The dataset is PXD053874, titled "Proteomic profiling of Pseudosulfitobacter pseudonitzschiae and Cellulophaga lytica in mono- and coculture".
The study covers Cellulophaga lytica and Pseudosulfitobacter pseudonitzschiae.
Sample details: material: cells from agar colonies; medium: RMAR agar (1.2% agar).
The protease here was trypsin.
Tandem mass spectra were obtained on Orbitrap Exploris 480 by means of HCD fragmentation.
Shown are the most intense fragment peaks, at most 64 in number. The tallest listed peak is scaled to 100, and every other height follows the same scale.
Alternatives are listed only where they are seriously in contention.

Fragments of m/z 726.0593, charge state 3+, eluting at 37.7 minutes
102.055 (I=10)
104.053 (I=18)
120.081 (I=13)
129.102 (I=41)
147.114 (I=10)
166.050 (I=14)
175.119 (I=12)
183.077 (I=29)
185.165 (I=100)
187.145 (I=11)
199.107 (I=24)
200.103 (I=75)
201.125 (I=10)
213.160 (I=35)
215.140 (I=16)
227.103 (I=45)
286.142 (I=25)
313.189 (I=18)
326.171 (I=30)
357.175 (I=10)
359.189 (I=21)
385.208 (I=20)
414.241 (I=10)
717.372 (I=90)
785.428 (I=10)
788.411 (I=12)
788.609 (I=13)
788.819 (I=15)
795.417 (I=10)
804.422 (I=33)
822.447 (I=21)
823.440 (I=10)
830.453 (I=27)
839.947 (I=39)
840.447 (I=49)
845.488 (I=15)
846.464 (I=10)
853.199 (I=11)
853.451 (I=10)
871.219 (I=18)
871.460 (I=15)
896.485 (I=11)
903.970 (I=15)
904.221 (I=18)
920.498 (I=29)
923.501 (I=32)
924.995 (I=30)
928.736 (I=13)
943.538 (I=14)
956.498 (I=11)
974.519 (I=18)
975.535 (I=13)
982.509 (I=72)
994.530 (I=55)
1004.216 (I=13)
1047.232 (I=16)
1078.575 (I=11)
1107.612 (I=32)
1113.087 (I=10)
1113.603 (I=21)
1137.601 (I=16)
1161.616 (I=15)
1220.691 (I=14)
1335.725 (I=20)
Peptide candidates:
1. VIDGLASNADLLATYEKNLR (99%)
PTMs: none
Chemical formula: C95H158N26O32
Calculated mass: 2175.1535 Da
Mass error: +1.2 ppm
Intensity explained: 42%
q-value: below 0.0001
Observed mass: 2175.156 Da
Residues whose order the peaks leave open: V1-I2, S7-A9, Y15-L19
Fragment annotation: y1 175.119 | y6 822.447 | y7 923.501 | y8 994.530 | y9 1107.612 | y10 1220.691 | y11 1335.725 | y14^2 804.422 | y15^2 839.947 | y16^2 896.485 | y17^2 924.995 | y18^2 982.509 | b2 213.160 | b4 385.208 | y14-18^2 795.417 | a2 185.165 | int. IDG 286.142 | int. DGLA 357.175 | imm(E) 102.055 | y15^2 13C 840.447